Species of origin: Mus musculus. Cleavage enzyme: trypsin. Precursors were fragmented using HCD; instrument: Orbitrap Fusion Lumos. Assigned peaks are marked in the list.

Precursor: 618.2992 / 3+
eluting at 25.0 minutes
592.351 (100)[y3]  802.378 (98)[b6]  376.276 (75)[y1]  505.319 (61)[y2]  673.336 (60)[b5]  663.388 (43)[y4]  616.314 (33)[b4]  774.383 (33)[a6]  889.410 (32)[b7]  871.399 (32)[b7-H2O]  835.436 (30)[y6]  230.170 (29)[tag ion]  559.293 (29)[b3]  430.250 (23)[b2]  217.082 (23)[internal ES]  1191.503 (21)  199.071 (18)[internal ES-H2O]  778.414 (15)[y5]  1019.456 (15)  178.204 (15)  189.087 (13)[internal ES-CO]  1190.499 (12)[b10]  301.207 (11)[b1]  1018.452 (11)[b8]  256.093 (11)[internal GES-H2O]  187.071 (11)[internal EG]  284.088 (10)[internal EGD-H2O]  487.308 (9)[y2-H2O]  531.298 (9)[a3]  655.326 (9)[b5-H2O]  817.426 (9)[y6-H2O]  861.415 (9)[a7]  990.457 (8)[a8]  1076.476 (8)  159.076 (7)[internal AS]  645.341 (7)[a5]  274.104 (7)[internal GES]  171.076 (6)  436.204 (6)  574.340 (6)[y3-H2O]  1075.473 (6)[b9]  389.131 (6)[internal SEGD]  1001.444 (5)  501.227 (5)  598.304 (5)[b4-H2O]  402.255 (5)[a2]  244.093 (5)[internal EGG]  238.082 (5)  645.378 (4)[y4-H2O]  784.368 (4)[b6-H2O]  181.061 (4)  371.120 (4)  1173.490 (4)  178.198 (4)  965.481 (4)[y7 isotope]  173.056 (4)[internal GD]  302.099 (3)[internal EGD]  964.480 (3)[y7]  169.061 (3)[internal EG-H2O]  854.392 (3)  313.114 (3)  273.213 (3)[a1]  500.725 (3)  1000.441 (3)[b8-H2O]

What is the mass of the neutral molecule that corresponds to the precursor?
With 1.00728 as the proton mass, (m/z − 1.00728) × 3 = 1851.876 Da.

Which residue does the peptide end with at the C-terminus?
That is lysine (K).

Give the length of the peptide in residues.
It contains 14 residues.

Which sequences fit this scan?
1) [TMT6plex]-AEEGGESEGDASEK[TMT6plex] (0.99)

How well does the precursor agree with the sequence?
The error is +1.0 ppm, given a calculated m/z of 618.2986.

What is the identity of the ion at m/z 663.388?
m/z 663.388 is assigned as y4, that is, the last 4 residues (ASEK), charge 1+.

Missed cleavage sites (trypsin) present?
Zero.